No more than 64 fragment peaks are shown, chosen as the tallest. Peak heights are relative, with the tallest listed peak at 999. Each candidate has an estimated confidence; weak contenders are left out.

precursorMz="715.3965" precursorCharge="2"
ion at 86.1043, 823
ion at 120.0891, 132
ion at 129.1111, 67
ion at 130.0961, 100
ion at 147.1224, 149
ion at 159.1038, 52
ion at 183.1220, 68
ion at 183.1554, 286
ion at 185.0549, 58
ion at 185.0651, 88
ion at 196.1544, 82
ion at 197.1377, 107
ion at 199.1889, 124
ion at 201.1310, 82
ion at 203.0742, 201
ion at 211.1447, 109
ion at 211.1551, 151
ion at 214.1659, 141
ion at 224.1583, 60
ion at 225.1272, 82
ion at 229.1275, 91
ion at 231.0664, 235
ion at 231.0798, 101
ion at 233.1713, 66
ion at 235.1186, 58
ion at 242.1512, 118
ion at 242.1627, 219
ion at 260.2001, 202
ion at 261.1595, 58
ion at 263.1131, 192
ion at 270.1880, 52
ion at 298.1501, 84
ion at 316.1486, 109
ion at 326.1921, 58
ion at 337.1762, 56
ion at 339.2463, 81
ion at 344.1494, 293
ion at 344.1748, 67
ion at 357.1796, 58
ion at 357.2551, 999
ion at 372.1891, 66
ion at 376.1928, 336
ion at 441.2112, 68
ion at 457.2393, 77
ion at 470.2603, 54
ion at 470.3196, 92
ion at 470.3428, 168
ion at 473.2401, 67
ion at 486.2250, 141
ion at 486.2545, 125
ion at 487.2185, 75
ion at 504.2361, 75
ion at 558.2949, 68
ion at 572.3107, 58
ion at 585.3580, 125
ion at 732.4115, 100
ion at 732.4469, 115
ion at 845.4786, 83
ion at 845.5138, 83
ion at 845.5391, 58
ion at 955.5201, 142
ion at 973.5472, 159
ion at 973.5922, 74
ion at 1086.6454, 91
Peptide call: DDIIQIFDLPLK
Estimated probability: 0.99
Other candidates: nothing close
Mods: none; Monoisotopic mass: 1428.7864 Da; Precursor mass error: -5.6 ppm; Bonds covered: 9 of 11; Measured neutral mass: 1428.778 Da
Ion assignments: 231.0664: b2, 260.2001: y2, 316.1486: a3, 344.1494: b3, 357.2551: y3, 376.1928: IFD internal, 457.2393: b4, 470.3428: y4, 585.3580: y5, 732.4469: y6, 845.5138: y7, 973.5922: y8, 1086.6454: y9

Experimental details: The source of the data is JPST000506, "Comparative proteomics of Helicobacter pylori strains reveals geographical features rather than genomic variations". Sample details: organism: Helicobacter pylori. Protease for the digest: trypsin.